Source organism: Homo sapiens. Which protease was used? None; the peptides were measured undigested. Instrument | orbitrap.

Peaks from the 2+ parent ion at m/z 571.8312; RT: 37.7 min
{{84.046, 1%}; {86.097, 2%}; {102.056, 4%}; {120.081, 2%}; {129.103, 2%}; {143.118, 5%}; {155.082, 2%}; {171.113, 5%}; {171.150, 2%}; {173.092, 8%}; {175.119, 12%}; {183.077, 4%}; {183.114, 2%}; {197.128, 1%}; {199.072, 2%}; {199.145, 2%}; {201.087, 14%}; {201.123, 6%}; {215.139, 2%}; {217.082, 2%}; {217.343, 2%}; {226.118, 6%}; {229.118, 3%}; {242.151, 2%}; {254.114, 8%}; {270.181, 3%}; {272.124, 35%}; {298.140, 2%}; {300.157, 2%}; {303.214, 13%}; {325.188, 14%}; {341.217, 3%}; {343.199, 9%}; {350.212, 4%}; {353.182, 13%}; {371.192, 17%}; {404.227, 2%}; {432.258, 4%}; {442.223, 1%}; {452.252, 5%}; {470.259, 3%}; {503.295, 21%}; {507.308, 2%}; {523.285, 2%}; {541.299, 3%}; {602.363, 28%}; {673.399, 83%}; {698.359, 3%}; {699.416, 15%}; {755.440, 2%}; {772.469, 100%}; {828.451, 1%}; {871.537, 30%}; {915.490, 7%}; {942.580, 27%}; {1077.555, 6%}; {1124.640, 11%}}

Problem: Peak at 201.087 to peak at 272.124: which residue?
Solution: Delta = 71.037; match: alanine (A) (residue mass 71.037).

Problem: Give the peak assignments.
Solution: 84.05 (imm. E-H2O); 102.06 (a1); 143.12 (AV-CO internal); 171.11 (AV internal); 171.15 (VV-CO internal); 173.09 (a2); 175.12 (y1); 183.08 (b2-H2O); 199.15 (VV internal); 201.09 (b2); 242.15 (AAV internal); 254.11 (b3-H2O); 270.18 (AVV internal); 272.12 (b3); 300.16 (VAE internal); 303.21 (y2); 341.22 (AAVV internal); 343.20 (a4); 353.18 (b4-H2O); 371.19 (b4); 432.26 (y3); 452.25 (b5-H2O); 470.26 (b5); 503.30 (y4); 507.31 (y10++); 523.29 (b6-H2O); 541.30 (b6); 602.36 (y5); 673.40 (y6); 755.44 (y7-NH3); 772.47 (y7); 871.54 (y8); 942.58 (y9)

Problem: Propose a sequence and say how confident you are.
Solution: EAAVVAVAEKR
Estimated probability: 99%
Close rivals: none found

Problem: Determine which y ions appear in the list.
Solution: y1, y2, y3, y4, y5, y6, y7, y8, y9 and y10.

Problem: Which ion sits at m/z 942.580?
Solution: Ion y9 is the peak at m/z 942.580: the last 9 residues (AVVAVAEKR), charge 1+.